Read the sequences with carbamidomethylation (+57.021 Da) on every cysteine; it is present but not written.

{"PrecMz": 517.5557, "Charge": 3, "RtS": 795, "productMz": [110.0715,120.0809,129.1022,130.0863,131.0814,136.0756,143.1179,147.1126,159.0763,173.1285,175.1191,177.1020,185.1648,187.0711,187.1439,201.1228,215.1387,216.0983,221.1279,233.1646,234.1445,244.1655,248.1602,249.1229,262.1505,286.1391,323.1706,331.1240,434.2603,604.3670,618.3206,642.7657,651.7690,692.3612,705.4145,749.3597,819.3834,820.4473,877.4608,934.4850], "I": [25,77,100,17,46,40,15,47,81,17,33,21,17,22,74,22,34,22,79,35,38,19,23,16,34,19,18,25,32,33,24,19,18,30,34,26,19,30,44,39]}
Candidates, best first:
1. TFECMSHHGYGPK: 90%
Chemical formula: C67H95N19O20S2 | Calculated mass: 1549.6442 Da | Mass error: +0.7 ppm | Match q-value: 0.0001 | Precursor neutral mass: 1549.645 Da | Order not fixed by the main ion series: T1-F2, E3-G11
Explained peaks:
147.1126  y1
244.1655  y2
651.7690  y11^2
249.1229  b2
129.1022  y1-H2O
130.0863  y1-NH3
642.7657  y11-H2O^2
221.1279  a2
110.0715  immonium H
120.0809  immonium F
136.0756  immonium Y

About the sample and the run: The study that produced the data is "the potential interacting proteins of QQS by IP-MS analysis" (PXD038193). organism=Arabidopsis thaliana. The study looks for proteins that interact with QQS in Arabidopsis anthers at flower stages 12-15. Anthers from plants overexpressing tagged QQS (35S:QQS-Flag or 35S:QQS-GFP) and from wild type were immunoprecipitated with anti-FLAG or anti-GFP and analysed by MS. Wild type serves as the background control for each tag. Sample conditions: material: anthers; time: flower stage 12-15; genotype: QQS overexpression (35S:QQS-Flag); extract: anti-FLAG immunoprecipitation. Protein digestion was performed with trypsin. These are HCD spectra acquired on LTQ.